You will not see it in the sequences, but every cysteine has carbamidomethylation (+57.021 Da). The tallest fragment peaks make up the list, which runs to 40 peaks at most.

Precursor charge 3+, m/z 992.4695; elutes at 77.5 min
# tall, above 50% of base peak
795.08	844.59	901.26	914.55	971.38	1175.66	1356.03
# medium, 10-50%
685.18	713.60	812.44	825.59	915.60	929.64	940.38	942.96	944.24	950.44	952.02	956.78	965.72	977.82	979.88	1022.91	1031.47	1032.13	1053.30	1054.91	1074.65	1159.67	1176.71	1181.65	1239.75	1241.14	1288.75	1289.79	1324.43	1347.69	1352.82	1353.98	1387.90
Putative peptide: AGHPFM(ox)W(diox)NEHLGYVLTCPSNLGTGLR (very low, 25%); or AGHP(ox)FMW(diox)NEHLGYVLTCPSNLGTGLR (very low, 10%)
Precursor neutral mass: 2974.387 Da
Fragment matches for the leading candidate:
ion	m/z
y9	914.55
y10	1074.65
y11	1175.66
y12	1288.75
y13	1387.90
y17++	929.64
y23++	1356.03
b13++	795.08
b14++	844.59
b15++	901.26
b17++	1031.47
b8-H2O	971.38
b12++ or y7-NH3	713.60
y9 isotope	915.60
y11 isotope	1176.71
y12 isotope	1289.79

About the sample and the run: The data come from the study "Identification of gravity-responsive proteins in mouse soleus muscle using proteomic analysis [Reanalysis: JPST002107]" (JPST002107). Biological source: Mus musculus. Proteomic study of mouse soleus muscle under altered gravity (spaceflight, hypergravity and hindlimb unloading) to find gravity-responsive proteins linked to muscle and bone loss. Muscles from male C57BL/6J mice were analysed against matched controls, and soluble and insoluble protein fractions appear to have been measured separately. Conditions of this sample: strain: C57BL/6J; material: soleus muscle; treatment: hypergravity. Cleavage enzyme: trypsin. Which instrument? LTQ Orbitrap Elite. The fragment scans are low resolution (about ±0.5 m/z).